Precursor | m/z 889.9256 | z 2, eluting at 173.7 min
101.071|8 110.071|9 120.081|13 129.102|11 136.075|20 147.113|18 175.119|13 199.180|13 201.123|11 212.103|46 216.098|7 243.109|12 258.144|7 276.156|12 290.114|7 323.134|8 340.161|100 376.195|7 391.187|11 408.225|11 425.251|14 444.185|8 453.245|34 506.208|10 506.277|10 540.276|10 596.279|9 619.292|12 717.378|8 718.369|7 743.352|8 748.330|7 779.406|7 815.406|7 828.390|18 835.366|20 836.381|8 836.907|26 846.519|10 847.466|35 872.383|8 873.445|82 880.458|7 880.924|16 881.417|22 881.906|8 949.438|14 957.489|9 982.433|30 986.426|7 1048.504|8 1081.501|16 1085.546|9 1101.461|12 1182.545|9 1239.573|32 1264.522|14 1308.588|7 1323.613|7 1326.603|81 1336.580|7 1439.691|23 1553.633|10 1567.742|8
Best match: PNQISGTVFSELDDEK, probability 0.99
Mods: none | Calculated monoisotopic mass: 1777.8370 Da | Mass error: -0.2 ppm | Intensity explained: 57% | Backbone bonds with an ion: 13 of 15 | Protein match: Formin-like protein 3 (FMNL3, Q8IVF7) | Position in protein: 581-596 | Measured neutral mass: 1777.837 Da | Order not fixed by the main ion series: P1-N2
Ions assigned: 340.161 (b3); 1326.603 (y12); 212.103 (b2); 453.245 (b4); 1239.573 (y11); 982.433 (y8); 1439.691 (y13); 881.417 (precursor-NH3²⁺); 835.366 (y7); 147.113 (y1); 1081.501 (y9); 880.924 (precursor-H2O²⁺); 425.251 (a4); 120.081 (F immonium); 619.292 (y5); 243.109 (int NQ); 276.156 (y2); 201.123 (int IS); 129.102 (y1-H2O); 540.276 (b5); 506.208 (y4); 1182.545 (y10); 1567.742 (y14); 101.071 (Q immonium); 323.134 (b3-NH3); 258.144 (y2-H2O); 1308.588 (y12-H2O); 748.330 (y6); 779.406 (b8-H2O)

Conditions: The sample was prepared from Homo sapiens. Conditions of this sample: material: cell line; strain: 59M. Enzymatic digestion was performed using trypsin. How were the ions fragmented? By HCD.